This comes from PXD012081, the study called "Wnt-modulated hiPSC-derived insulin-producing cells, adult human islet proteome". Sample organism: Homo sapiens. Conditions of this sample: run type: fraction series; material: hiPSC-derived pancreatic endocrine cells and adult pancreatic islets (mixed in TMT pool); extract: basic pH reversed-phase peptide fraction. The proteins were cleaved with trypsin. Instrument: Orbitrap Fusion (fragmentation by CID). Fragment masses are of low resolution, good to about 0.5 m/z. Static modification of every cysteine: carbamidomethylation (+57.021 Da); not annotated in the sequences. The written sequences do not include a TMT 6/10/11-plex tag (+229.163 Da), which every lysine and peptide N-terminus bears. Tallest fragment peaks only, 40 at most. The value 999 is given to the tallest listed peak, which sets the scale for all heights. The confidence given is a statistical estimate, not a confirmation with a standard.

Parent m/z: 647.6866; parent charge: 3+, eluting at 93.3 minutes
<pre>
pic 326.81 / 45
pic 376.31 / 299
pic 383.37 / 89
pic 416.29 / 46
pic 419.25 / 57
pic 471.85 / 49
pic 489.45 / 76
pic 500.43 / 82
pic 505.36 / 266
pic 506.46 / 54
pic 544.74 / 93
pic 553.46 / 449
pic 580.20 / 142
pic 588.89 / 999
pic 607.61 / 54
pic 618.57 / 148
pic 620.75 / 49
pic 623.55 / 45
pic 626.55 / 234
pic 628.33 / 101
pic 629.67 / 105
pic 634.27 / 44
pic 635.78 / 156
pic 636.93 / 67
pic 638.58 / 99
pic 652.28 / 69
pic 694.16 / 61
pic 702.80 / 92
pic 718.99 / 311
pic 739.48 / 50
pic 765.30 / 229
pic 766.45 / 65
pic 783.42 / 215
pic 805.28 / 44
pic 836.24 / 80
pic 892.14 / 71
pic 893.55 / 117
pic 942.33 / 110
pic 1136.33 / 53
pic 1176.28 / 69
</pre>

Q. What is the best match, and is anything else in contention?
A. {"DLSTPAQYALM(ox)EK": "almost certain, 99%"}

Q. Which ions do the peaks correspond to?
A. 376.31 y(1), 505.36 y(2), 652.28 y(3), 326.81 y(3)^2, 765.30 y(4), 383.37 y(4)^2, 836.24 y(5), 500.43 y(6)^2, 942.33 b(7), 471.85 b(7)^2, 553.46 b(8)^2, 588.89 b(9)^2, 718.99 b(11)^2, 783.42 b(12)^2, 634.27 y(3)-H2O, 628.33 b(4)-H2O, 580.20 b(9)-H2O^2 or b(9)-NH3^2, 506.46 y(2)+i, 766.45 y(4)+i